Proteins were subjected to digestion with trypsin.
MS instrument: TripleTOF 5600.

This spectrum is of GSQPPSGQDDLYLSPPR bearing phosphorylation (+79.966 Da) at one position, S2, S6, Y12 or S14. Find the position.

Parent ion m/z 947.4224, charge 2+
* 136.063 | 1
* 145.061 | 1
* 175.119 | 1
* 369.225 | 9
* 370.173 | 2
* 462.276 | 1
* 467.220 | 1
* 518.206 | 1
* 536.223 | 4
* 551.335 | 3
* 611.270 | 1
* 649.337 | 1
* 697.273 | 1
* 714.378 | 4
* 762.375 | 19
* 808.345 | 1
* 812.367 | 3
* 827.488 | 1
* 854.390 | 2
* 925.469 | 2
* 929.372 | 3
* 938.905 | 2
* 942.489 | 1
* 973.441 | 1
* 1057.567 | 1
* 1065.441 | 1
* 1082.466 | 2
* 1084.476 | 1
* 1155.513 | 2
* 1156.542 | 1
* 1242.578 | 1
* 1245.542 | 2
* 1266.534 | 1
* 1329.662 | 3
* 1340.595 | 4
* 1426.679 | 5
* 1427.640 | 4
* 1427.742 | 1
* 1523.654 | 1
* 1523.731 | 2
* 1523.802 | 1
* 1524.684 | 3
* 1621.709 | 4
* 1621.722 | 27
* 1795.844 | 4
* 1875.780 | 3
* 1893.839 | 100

A fit to y4 at 536.223 and b12 at 1245.542 is obtained with S14 and not with Y12. It is S14, and not S6, that fits y4 at 536.223, y6 at 812.367 and y9 at 1155.513. The assignment to S14 agrees with b4 at 370.173, y4 at 536.223 and y6 at 812.367, while the assignment to S2 does not. The site is S14, and the peptide is written GSQPPSGQDDLYLS[+79.9663]PPR.

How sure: 99%
Ion assignments:
y1 +R 175.119
y3 +PP 369.225
y4 +S[+79.9663] 536.223
y6 +YL 812.367
y7 +L 925.469
y9 +DD 1155.513
y11 +GQ 1340.595
y12 +S 1427.640
y13 +P 1524.684
y14 +P 1621.722
b2 +GS 145.061
b4 +QP 370.173
b5 +P 467.220
b7 +SG 611.270
b11 1082.466
b12 +Y 1245.542
y4-H2O 518.206
y5-H3PO4 551.335
y7-H3PO4 827.488
y8-H3PO4 942.489
y10-NH3 1266.534
y12-H3PO4 1329.662
y13-H3PO4 1426.679
y14-H3PO4 1523.731
y14-H3PO4²⁺ 762.375
b11-NH3 1065.441
precursor-NH3²⁺ 938.905
precursor 1893.839